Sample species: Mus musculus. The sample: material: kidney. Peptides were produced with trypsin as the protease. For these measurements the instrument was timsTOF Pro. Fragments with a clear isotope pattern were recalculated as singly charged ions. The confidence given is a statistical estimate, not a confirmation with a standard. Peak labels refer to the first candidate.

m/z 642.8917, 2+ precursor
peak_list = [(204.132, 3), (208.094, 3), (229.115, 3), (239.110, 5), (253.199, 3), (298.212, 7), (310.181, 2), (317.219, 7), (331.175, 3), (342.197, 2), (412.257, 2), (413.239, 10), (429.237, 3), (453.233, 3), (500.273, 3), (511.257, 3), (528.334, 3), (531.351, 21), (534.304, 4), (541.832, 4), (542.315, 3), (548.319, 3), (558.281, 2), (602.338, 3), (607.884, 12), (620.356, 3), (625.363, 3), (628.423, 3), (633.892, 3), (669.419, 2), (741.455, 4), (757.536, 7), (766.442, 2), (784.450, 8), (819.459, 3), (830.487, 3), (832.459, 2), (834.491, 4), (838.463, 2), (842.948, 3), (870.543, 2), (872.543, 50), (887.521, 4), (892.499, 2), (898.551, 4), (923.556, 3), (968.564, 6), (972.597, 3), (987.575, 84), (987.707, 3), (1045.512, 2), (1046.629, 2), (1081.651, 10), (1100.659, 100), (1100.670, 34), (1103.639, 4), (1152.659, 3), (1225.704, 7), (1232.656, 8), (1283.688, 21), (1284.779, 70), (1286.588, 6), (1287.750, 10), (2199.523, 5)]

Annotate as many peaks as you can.
y2 at 204.132, b3 at 298.212, y3 at 317.219, b4 at 413.239, y4 at 531.351, y9-H2O^2 at 541.832, y9-NH3^2 at 542.315, p-H2O^2 at 633.892, y7 at 872.543, b8 at 968.564, y8 at 987.575, b9 at 1081.651, y9 at 1100.659, p at 1284.779

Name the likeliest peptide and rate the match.
  AILDDLLK[hydroxyisobutyryl]LGK [fairly high, 90%]